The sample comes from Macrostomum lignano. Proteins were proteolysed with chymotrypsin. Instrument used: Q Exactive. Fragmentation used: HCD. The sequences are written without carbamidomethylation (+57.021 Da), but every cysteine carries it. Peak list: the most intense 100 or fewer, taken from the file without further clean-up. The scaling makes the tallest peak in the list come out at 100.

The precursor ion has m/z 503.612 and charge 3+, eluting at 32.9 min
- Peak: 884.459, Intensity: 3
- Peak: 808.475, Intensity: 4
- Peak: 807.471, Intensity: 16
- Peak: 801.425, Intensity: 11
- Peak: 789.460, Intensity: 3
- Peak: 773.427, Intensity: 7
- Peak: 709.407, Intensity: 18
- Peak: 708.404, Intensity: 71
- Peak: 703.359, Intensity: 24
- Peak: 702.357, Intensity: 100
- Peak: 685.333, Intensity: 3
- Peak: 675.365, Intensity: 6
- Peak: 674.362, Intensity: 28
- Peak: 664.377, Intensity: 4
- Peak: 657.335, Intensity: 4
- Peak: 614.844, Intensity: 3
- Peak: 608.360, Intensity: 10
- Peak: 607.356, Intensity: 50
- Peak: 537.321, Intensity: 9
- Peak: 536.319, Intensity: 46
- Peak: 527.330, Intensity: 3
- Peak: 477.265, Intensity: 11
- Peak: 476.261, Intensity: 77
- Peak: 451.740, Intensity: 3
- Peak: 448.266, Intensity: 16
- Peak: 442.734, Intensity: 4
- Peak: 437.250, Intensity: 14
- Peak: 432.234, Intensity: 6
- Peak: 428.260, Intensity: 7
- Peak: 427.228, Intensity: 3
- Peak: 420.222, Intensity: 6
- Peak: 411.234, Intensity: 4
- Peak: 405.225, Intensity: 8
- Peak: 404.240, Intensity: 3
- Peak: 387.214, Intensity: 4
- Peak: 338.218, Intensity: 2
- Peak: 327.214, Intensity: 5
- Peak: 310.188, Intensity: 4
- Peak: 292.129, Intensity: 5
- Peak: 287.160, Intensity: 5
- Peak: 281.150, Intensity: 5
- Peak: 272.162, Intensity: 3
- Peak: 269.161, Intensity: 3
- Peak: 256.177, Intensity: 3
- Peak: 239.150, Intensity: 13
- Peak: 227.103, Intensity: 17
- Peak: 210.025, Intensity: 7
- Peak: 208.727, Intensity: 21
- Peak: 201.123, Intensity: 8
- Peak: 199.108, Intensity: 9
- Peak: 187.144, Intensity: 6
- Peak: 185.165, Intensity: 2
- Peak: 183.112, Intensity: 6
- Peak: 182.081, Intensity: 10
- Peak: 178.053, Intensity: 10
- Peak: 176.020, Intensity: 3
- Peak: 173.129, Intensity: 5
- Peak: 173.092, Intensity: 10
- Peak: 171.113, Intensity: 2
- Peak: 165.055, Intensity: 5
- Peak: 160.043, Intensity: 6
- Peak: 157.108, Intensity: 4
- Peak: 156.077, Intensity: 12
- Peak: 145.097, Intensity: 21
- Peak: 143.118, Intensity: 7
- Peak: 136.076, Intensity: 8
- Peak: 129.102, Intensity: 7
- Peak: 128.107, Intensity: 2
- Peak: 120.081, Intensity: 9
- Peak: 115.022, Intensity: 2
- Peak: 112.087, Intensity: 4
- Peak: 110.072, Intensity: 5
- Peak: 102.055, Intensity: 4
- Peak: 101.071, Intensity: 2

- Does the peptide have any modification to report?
  No, there is none to report.

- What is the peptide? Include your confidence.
  1) RFTAPEVTAVRVY [99%]

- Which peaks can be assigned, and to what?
  102.055 is imm(E); 112.087 is imm(R-NH3); 120.081 is imm(F); 136.076 is imm(Y); 143.118 is internal AV-CO; 145.097 is internal TA-CO; 171.113 is internal AV; 173.092 is internal TA; 173.129 is internal VT-CO; 182.081 is y1; 183.112 is internal VT-H2O; 199.108 is internal PE-CO; 201.123 is internal VT; 227.103 is internal PE; 256.177 is internal VR; 272.162 is internal VTA; 281.150 is y2; 287.160 is b5^2; 327.214 is internal AVR; 387.214 is b3-H2O; 404.240 is y7^2; 405.225 is b3; 420.222 is y3-NH3; 428.260 is internal TAVR; 437.250 is y3; 442.734 is b8-H2O^2; 448.266 is a4; 451.740 is b8^2; 476.261 is b4; 477.265 is b4 13C; 536.319 is y4; 537.321 is y4 13C; 607.356 is y5; 608.360 is y5 13C; 614.844 is b11^2; 664.377 is b12^2; 674.362 is a6; 675.365 is a6 13C; 685.333 is b6-NH3; 702.357 is b6; 703.359 is b6 13C; 708.404 is y6; 709.407 is y6 13C; 773.427 is a7; 789.460 is y7-H2O; 801.425 is b7; 807.471 is y7; 808.475 is y7 13C; 884.459 is b8-H2O

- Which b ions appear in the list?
  b3, b4, b5, b6, b7, b8, b11 and b12.

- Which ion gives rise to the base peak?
  The peak at m/z 702.357 belongs to b6, i.e. the first 6 residues (RFTAPE), charge 1+.

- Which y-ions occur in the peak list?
  y1, y2, y3, y4, y5, y6 and y7.